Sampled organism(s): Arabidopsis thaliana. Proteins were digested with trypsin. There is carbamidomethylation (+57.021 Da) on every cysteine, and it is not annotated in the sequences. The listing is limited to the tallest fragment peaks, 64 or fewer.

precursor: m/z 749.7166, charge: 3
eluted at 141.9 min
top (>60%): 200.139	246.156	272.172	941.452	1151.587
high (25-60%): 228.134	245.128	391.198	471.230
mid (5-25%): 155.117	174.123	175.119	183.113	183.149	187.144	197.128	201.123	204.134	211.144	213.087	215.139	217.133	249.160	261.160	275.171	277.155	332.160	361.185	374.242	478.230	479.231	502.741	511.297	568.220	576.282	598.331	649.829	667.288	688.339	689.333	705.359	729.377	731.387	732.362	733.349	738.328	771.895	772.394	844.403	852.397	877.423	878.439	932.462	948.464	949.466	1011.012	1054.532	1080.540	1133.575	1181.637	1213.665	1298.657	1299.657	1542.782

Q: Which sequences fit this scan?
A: NIYLNSPFFPLPDMSHVAGK
Reliability: confident, 99%

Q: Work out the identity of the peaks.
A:
| m/z | ion |
|---|---|
| 183.15 | PL-CO internal |
| 200.14 | a2 |
| 204.13 | y2 |
| 211.14 | PL internal |
| 213.09 | PD internal |
| 217.13 | PF-CO internal |
| 228.13 | b2 |
| 245.13 | PF internal |
| 249.16 | IY-CO internal |
| 275.17 | y3 |
| 277.16 | IY internal |
| 332.16 | SPF internal |
| 374.24 | y4 |
| 391.20 | b3 |
| 471.23 | y9^2 |
| 478.23 | YLNS internal |
| 479.23 | SPFF internal |
| 511.30 | y5 |
| 568.22 | PDMSH internal |
| 598.33 | y6 |
| 649.83 | y12^2 |
| 667.29 | PDMSHV internal |
| 688.34 | b6-NH3 |
| 705.36 | b6 |
| 729.38 | y7 |
| 771.90 | y14^2 |
| 772.39 | y14^2 M+1 |
| 844.40 | y8 |
| 932.46 | b8-NH3 |
| 941.45 | y9 |
| 949.47 | b8 |
| 1054.53 | y10 |
| 1133.58 | y11-H2O |
| 1151.59 | y11 |
| 1298.66 | y12 |
| 1299.66 | y12 M+1 |
| 1542.78 | y14 |

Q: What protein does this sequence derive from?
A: Transcriptional adapter ADA2b (ADA2B, Q9ATB4), residues 146 to 165 (other genes whose proteins hold it: 3).